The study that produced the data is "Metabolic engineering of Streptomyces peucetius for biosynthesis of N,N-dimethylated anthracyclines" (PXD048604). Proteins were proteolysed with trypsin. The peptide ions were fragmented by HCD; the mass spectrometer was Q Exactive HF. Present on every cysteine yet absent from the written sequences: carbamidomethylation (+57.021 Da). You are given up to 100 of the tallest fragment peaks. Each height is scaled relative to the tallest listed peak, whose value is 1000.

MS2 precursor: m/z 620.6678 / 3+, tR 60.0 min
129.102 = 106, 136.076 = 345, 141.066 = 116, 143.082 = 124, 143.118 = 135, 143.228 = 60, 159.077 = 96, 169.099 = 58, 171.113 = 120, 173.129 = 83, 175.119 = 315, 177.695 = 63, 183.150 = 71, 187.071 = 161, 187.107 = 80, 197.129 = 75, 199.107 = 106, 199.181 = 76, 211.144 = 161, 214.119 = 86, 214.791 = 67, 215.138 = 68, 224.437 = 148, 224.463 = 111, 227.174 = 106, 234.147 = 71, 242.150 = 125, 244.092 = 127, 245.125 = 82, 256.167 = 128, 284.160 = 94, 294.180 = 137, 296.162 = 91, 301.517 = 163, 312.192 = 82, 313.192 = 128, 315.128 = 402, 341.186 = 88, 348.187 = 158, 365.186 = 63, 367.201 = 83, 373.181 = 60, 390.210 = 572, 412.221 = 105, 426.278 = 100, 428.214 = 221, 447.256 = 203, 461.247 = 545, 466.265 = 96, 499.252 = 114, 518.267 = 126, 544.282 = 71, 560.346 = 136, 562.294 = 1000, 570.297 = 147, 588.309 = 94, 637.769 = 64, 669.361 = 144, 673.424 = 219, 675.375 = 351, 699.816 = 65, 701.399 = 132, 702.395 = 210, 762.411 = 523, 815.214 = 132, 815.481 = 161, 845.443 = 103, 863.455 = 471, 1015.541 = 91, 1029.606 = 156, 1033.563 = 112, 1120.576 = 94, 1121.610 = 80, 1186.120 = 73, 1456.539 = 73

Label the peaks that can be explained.
175.119 is y1; 390.210 is y4; 461.247 is y5; 562.294 is y6; 675.375 is y7; 762.411 is y8; 863.455 is y9; 1033.563 is y11; 187.071 is b2; 315.128 is b3; 428.214 is b4; 499.252 is b5; 669.361 is b7; 245.125 is y2-NH3; 373.181 is y4-NH3; 544.282 is y6-H2O; 845.443 is y9-H2O; 159.077 is a2; 143.082 is internal AA; 143.118 is internal AV-CO; 171.113 is internal AV; 197.129 is internal LT-H2O; 215.138 is internal LT; 242.150 is internal QL; 244.092 is internal DQ; 256.167 is internal LAA

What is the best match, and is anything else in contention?
ADQLAAVASGLTSLTAGASR
Estimated probability: 99%

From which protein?
Roadblock/LC7 domain-containing protein (OGH68_26220, A0ABY6IIF8), residues 46 to 65 (other genes whose proteins hold it: 1).